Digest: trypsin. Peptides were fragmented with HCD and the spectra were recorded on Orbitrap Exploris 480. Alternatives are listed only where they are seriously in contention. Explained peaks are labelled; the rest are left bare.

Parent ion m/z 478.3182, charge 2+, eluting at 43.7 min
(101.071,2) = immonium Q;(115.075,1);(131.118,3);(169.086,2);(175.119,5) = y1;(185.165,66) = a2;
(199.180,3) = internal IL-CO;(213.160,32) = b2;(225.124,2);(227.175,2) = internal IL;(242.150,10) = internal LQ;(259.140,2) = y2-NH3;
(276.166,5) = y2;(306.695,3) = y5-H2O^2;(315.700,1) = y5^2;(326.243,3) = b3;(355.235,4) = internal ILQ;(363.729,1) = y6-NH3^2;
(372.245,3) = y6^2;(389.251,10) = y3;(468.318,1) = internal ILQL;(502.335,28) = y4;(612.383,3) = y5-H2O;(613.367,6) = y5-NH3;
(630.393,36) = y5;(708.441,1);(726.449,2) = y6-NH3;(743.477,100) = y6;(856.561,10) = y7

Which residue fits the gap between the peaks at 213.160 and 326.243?
Measured gap 113.083 versus residue mass 113.084: a match to leucine or isoleucine (L/I).

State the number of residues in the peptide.
The peptide has 8 residues.

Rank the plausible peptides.
- VILQLLTR (confidence 0.99)

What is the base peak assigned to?
It is y6 at m/z 743.477: the last 6 residues (LQLLTR), charge 1+.